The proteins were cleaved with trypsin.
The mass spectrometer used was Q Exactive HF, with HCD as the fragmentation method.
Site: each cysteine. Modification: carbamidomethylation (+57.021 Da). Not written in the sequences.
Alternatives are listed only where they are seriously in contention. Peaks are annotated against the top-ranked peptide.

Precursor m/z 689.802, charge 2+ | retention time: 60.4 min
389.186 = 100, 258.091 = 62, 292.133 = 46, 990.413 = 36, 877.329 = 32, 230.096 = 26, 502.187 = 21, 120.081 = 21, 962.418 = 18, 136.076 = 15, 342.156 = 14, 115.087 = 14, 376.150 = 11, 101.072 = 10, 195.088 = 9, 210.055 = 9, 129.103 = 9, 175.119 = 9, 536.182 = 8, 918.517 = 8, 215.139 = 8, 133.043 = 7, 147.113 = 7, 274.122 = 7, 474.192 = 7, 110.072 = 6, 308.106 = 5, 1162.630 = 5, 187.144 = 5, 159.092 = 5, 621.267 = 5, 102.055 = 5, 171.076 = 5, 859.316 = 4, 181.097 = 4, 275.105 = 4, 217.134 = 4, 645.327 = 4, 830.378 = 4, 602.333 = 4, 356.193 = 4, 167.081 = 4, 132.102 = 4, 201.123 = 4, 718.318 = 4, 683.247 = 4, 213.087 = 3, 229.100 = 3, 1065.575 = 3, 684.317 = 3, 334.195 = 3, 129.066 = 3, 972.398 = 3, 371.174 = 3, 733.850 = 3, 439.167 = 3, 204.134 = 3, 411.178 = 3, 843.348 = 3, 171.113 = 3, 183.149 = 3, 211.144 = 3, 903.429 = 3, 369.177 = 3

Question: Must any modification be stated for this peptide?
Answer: None to report.

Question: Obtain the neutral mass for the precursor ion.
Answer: By the relation M = (m/z − 1.00728) × 2, M is 1377.589 Da.

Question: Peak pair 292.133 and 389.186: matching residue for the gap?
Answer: The distance between the peaks is 97.053, which fits the residue mass of proline (P), 97.053.

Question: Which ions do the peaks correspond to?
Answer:
132.102,y1 +L
292.133,y2 +C
389.186,y3 +P
195.088,b2 +GH
342.156,b3 +F
502.187,b4 +C
877.329,b7 +PYD
439.167,b7++
990.413,b8 +I
274.122,y2-H2O
371.174,y3-H2O
859.316,b7-H2O
972.398,b8-H2O
474.192,a4
962.418,a8
183.149,int(IP-CO)
211.144,int(IP)
230.096,int(CP-CO)
258.091,int(CP)
308.106,int(FC)
376.150,int(PYD)
536.182,int(CPYD)
110.072,immonium H
120.081,immonium F
133.043,immonium C(cam)
136.076,immonium Y

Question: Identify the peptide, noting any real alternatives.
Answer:
- GHFCPYDIPCL [99%]

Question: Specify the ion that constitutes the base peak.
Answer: At m/z 389.186 the ion is y3, which denotes the last 3 residues (PCL), charge 1+.

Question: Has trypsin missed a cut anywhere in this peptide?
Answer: Missed sites: 0.

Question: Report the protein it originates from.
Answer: Uncharacterized protein LOC116290938 (LOC116290938, A0A6P8HMQ5, Actinia tenebrosa), residues 249 to 259 (not unique: other genes encoding it, 1).

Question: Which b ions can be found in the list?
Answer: b2, b3, b4, b7 and b8.